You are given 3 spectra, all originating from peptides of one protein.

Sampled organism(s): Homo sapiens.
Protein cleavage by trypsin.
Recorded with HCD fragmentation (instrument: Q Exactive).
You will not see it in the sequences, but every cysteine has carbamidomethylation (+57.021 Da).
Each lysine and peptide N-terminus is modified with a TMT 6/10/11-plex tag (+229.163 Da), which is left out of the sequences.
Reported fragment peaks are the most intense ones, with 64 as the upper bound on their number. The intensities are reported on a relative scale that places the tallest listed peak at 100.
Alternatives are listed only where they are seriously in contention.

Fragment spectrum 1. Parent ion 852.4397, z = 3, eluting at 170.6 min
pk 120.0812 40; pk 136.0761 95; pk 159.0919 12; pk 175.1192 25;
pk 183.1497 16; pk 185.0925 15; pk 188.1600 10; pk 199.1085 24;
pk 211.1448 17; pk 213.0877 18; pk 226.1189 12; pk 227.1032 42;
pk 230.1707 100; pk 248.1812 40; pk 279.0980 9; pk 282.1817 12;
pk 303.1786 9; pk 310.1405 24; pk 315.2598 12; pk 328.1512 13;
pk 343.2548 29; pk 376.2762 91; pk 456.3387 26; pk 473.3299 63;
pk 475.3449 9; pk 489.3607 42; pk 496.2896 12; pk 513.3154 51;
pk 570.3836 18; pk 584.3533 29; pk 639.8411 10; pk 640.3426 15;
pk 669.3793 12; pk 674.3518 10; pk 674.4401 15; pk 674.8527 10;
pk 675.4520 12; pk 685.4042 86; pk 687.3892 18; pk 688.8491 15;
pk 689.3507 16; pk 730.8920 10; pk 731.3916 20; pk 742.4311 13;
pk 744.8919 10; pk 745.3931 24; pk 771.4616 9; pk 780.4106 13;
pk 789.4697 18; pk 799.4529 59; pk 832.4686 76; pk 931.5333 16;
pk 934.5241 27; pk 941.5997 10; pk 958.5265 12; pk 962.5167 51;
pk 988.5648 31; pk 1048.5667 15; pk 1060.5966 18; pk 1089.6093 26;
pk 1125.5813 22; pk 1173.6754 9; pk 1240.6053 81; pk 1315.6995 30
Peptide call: LLNDGGYYDPETGVFTAPLAGR (prob. 0.99)
Annotated peaks: 120.08: imm F, 136.08: imm Y, 175.12: y1, 183.15: int(PL-CO), 185.09: int(DP-CO), 199.11: int(PE-CO), 211.14: int(PL), 213.09: int(DP), 227.10: int(PE), 230.17: tag ion, 279.10: int(YD), 282.18: int(APL), 303.18: y3, 310.14: int(PET-H2O), 315.26: a1, 328.15: int(PET), 343.25: b1, 456.34: b2, 496.29: y5-NH3, 513.32: y5, 570.38: b3, 584.35: y6, 685.40: b4, 742.43: b5, 771.46: a6, 799.45: b6, 832.47: y8, 931.53: y9, 934.52: a7, 962.52: b7, 988.56: y10, 1089.61: y11, 1125.58: b8, 1240.61: b9, 1315.70: y13

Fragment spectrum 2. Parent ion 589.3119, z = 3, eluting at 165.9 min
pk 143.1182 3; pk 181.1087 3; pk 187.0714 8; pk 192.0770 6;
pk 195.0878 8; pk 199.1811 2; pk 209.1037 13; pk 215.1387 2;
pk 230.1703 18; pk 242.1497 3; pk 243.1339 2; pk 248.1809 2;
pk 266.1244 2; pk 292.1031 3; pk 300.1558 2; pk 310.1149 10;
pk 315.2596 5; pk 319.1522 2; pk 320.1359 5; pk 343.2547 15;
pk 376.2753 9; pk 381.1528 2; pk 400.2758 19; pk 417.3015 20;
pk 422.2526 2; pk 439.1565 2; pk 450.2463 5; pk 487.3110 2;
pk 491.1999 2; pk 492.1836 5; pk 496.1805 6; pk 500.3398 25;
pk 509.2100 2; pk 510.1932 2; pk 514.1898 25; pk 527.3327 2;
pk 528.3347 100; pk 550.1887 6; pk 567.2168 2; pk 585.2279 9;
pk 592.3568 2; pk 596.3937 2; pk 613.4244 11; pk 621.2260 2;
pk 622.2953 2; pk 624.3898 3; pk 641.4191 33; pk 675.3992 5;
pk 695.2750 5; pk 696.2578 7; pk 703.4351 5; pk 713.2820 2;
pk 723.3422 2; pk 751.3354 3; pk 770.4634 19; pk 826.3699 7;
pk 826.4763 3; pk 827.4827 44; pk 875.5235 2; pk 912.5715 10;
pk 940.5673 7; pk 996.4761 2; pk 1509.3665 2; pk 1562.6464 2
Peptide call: LGQLEGLLQAHGDEG (prob. 0.99)
Annotated peaks: 181.11: int(AH-CO), 187.07: y2-H2O, 195.09: int(HG), 209.10: int(AH), 215.14: int(LE-CO), 230.17: tag ion, 242.15: int(QL), 243.13: int(LE), 266.12: int(AHG), 300.16: int(LEG), 310.11: int(HGD), 315.26: a1, 343.25: b1, 381.15: int(AHGD), 400.28: b2, 439.16: int(HGDE), 450.25: int(LQAH), 496.18: y5-H2O, 500.34: a3, 514.19: y5, 528.33: b3, 567.22: y6-H2O, 585.23: y6, 613.42: a4, 624.39: b4-NH3, 641.42: b4, 695.28: y7-H2O, 696.26: y7-NH3, 713.28: y7, 770.46: b5, 826.37: y8, 827.48: b6, 912.57: a7, 940.57: b7, 996.48: y10

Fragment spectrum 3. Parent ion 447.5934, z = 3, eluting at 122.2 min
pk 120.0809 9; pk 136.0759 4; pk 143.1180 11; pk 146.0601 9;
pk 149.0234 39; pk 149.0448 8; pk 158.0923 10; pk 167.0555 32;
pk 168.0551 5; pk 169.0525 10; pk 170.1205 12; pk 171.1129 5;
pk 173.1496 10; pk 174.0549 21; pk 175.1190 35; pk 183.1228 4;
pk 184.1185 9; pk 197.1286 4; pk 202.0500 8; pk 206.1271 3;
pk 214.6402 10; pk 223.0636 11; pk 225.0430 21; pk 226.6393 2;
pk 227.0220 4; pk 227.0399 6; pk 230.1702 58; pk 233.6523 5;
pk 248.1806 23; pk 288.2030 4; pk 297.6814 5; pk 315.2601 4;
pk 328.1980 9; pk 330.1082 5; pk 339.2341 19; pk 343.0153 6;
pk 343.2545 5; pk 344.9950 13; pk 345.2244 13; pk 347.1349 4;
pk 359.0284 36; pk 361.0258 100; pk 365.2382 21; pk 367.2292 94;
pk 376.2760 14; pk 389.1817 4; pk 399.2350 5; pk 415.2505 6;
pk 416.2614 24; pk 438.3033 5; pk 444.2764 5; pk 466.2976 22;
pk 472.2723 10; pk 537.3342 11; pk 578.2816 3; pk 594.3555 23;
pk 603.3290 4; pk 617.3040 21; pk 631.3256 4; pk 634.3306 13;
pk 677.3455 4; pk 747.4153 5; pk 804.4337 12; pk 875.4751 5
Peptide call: HVAGLW[Dioxidation]AGLR (prob. 0.90)
Annotated peaks: 158.09: y1-NH3, 175.12: y1, 184.12: b1 2+, 230.17: tag ion, 233.65: b2 2+, 288.20: y2, 297.68: b4 2+, 328.20: y3-NH3, 339.23: a1, 345.22: y3, 347.13: int(W[Dioxidation]AG), 367.23: b1, 389.18: int(GLW[Dioxidation]), 399.24: y4-NH3, 416.26: y4, 438.30: a2, 466.30: b2, 537.33: b3, 594.36: b4, 617.30: y5-NH3, 634.33: y5, 747.42: y6, 804.43: y7, 875.48: y8

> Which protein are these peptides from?
EMILIN-1 (EMILIN1, Q9Y6C2).

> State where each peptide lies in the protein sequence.
LGQLEGLLQAHGDEG (567-581), HVAGLWAGLR (754-763), LLNDGGYYDPETGVFTAPLAGR (893-914).

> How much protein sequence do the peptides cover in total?
Of the 1016 residues in the protein, the peptides cover 47, or 5%.